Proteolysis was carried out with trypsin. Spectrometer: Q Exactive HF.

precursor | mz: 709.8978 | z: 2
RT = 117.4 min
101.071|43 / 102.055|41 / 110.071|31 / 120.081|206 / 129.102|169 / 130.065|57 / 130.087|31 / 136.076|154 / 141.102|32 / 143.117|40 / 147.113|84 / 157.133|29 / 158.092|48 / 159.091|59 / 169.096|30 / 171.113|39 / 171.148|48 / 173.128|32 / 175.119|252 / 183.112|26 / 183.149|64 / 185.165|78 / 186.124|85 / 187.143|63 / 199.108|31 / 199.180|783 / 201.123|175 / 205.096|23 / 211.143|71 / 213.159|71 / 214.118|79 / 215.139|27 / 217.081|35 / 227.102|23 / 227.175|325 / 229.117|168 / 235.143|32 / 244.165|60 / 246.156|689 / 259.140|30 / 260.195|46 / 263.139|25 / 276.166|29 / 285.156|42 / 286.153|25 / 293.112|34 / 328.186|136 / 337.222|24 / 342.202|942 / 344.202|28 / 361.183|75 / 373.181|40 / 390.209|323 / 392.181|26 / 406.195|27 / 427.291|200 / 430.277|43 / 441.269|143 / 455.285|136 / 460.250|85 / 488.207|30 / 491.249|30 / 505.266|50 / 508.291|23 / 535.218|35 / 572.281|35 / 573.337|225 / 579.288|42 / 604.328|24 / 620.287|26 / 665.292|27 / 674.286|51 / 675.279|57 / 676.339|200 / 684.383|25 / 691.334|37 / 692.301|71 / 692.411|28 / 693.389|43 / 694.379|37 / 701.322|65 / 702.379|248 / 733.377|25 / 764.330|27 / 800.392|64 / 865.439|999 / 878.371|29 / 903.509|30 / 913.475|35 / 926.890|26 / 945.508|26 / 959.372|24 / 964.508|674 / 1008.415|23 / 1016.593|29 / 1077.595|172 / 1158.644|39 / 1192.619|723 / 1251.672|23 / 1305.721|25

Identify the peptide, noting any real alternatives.
LIDIVYELVDAR
Confidence in the match: almost certain

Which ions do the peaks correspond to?
- 175.119: y1
- 246.156: y2
- 361.183: y3
- 460.250: y4
- 573.337: y5
- 702.379: y6
- 865.439: y7
- 964.508: y8
- 1077.595: y9
- 1192.619: y10
- 227.175: b2
- 342.202: b3
- 455.285: b4
- 158.092: y1-NH3
- 199.180: a2
- 427.291: a4
- 185.165: IV-CO internal
- 201.123: ID-CO internal
- 213.159: IV internal
- 229.117: ID internal
- 235.143: VY-CO internal
- 263.139: VY internal
- 293.112: YE internal
- 328.186: DIV internal
- 392.181: VYE internal
- 406.195: YEL internal
- 441.269: IDIV internal
- 491.249: DIVY internal
- 505.266: IVYE internal
- 102.055: imm(E)
- 136.076: imm(Y)

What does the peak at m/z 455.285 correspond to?
The peak at m/z 455.285 comes from b4, that is, the first 4 residues (LIDI), charge 1+.

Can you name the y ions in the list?
y1, y2, y3, y4, y5, y6, y7, y8, y9 and y10.

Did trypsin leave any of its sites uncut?
Zero.

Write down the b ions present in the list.
b2, b3 and b4.